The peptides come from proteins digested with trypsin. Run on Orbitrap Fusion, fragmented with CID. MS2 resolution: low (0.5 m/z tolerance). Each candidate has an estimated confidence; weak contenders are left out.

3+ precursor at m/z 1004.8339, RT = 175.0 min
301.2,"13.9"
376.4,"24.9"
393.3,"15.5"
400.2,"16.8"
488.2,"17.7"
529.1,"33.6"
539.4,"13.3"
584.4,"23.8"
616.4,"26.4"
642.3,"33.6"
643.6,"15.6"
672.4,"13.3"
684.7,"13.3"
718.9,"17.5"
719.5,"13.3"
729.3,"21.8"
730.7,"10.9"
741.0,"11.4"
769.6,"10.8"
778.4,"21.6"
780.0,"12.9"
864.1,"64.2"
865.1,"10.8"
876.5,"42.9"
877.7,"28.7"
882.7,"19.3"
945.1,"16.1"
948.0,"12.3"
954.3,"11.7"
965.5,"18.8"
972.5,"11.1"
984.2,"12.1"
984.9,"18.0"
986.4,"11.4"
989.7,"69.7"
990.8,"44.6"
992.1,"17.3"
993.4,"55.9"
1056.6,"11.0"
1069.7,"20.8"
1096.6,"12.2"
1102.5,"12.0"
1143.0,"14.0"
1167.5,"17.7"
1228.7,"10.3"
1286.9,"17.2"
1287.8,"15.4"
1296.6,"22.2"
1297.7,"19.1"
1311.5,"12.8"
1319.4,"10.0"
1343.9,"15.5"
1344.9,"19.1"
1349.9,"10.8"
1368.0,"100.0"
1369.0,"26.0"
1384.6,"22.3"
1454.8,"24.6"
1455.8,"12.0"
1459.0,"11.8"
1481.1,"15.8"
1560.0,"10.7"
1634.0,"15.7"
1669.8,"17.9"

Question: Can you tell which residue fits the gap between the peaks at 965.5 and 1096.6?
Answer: Gap of 131.1 observed, consistent with residue mass 131.0 for methionine (M).

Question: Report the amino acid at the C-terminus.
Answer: R, that is, arginine.

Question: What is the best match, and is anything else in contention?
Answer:
1. [+229.1629]-YPWC[+57.0215]EMAESATNGPTVLFLQELAR - near certain, 99%

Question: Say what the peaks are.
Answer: 616.4 y5+, 876.5 y7+, 989.7 y8+, 1286.9 y11+, 1343.9 y12+, 672.4 y12++, 780.0 y14++, 393.3 b1+, 965.5 b5+, 1096.6 b6+, 1167.5 b7+, 1296.6 b8+, 1454.8 b10+, 1669.8 b12+, 864.1 b13++, 877.7 y7+ M+1, 990.8 y8+ M+1, 1287.8 y11+ M+1, 1297.7 b8+ M+1, 1455.8 b10+ M+1

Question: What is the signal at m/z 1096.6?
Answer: Identity of m/z 1096.6: b6+ - the first 6 residues (YPWCEM), charge 1+.

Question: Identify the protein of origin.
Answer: Beta-alanine synthase (PAPYR_7641, A0ABQ8UCJ0), residues 136 to 159.

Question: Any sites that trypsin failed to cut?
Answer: Missed sites: 0.

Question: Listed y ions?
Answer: y5, y7, y8, y11, y12 and y14.